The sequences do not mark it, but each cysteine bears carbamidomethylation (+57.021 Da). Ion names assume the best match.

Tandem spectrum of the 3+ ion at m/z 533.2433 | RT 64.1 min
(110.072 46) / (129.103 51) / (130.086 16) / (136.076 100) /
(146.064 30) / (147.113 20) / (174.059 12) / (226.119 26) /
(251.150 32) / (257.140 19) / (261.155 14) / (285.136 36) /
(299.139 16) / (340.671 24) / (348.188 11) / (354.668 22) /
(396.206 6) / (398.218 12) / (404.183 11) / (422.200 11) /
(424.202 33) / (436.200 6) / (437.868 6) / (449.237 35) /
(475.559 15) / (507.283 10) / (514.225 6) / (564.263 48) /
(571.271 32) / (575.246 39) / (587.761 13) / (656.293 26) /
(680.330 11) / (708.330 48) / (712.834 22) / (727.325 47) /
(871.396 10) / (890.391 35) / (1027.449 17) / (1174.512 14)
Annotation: 147.11 = y1; 261.16 = y2; 348.19 = y3; 449.24 = y4; 564.26 = y5; 727.33 = y6; 890.39 = y7; 1027.45 = y8; 514.23 = y8²⁺; 1174.51 = y9; 587.76 = y9²⁺; 656.29 = y10²⁺; 712.83 = y11²⁺; 475.56 = y11³⁺; 174.06 = b1; 424.20 = b3; 571.27 = b4; 708.33 = b5; 354.67 = b5²⁺; 871.40 = b6; 436.20 = b6²⁺; 575.25 = b8²⁺; 129.10 = y1-H2O; 130.09 = y1-NH3; 146.06 = a1; 396.21 = a3; 680.33 = a5; 251.15 = internal-LH; 257.14 = internal-HF-CO; 285.14 = internal-HF; 398.22 = internal-LHF; 110.07 = imm(H); 136.08 = imm(Y)
Interpretation: [+42.0106]-MLHFHYYDTSNK
Chance of being right: 99%
Other possibilities: none
Modifications: acetylation on the N-terminus | Molecular formula: C73H100N18O21S | Theoretical neutral mass: 1596.7031 Da | Precursor mass error: +3.1 ppm | Backbone bonds with an ion: 11 of 11 | Measured neutral mass: 1596.708 Da | Order not shown by the fragments: none

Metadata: The specimen is from Homo sapiens. For these spectra the fragmentation method was HCD.